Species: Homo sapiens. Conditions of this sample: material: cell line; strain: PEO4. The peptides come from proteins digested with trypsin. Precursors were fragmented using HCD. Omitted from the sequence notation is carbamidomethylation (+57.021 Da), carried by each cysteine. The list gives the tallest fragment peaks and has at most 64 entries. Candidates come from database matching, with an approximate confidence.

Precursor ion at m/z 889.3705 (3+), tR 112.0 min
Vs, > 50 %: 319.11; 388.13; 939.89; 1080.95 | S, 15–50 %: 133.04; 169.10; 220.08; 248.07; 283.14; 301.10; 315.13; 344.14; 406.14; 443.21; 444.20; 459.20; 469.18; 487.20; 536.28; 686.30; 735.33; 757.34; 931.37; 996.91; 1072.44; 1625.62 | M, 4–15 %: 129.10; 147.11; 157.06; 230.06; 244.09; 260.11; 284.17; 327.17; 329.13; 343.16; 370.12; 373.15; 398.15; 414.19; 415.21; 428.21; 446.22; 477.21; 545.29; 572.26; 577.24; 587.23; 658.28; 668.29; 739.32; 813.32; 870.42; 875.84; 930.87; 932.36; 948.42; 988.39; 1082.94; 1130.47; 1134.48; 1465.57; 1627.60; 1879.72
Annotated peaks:
- y1-H2O, 129.10
- a1, 133.04
- y1, 147.11
- internal PA, 169.10
- a2, 220.08
- b2-H2O, 230.06
- internal EN, 244.09
- b2, 248.07
- internal VC, 260.11
- internal PAN, 283.14
- y2, 284.17
- b3-H2O, 301.10
- b3, 319.11
- internal ENV, 343.16
- b4-H2O, 388.13
- b4, 406.14
- y3, 444.20
- b5-H2O, 487.20
- internal PANPGV, 536.28
- y4, 572.26
- y5, 735.33
- y13++, 813.32
- y16-H2O++, 930.87
- y16-NH3++, 931.37
- y16++, 939.89
- y7, 948.42
- y17-NH3++, 988.39
- y17++, 996.91
- y19-NH3++, 1072.44
- y19++, 1080.95
- y20++, 1130.47
- y9, 1134.48
- y12, 1465.57
- y13, 1625.62
Match: CSASVPANPGVCGNCGENVYQCHK picked at isotope +1
Estimated confidence: 90%
PTMs: only the fixed ones
Explained intensity: 70%
Bonds covered: 15 of 23
Protein match: E3 ubiquitin-protein ligase UBR4 (UBR4, Q5T4S7)
Residues: 3663-3686
Organism: Homo sapiens
Neutral mass: 2665.090 Da (M+1 peak)
Residues the ladder does not order: C1-S2, P6-A7, P9-V11, G13-C15, G16-E17, N18-V19